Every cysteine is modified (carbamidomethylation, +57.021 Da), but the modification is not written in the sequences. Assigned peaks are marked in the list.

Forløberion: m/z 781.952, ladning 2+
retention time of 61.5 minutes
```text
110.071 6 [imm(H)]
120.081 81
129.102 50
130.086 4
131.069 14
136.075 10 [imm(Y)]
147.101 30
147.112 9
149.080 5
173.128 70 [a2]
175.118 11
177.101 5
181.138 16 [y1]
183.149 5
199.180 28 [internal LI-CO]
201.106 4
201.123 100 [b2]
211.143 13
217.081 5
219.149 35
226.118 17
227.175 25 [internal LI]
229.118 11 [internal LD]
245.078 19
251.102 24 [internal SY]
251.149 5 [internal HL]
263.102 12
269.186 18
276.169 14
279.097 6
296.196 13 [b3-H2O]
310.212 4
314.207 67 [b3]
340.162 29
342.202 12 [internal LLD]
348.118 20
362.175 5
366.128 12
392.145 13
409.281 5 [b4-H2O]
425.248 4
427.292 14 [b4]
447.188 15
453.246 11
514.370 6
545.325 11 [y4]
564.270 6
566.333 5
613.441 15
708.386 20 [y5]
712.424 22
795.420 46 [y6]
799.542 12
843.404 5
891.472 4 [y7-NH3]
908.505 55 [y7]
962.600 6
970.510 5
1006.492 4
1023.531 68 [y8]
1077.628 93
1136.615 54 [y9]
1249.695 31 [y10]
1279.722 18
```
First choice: SLILLDLSYNHLR[Label:13C(6)]
Probability: 99%
PTMs: a heavy SILAC label on R13
Elemental formula: C65[13C]6H117N19O20
Monoisotopic mass: 1561.8924 Da
Share of listed intensity explained: 51%
Cleavages seen: 9 of 12
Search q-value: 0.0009
Protein match: Fibromodulin (FMOD, Q06828)
Residues: 224-236

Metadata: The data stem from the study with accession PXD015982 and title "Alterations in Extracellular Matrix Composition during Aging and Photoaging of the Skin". Taxonomy: Homo sapiens. The study examines how intrinsic aging and photoaging change the proteomic composition of the human dermal extracellular matrix. Skin from six donors in two groups (likely young and aged) was sampled at the hip, the inner arm (sun-protected) and the forearm (sun-exposed). Each sample was split into sequential cellular, soluble ECM and insoluble ECM fractions, which were analysed separately. Recorded for this sample: material: skin, hip; extract: cellular fraction (NaCl/CHAPS). Proteins were proteolysed with trypsin. Mass spectrometer used: LTQ Orbitrap Velos.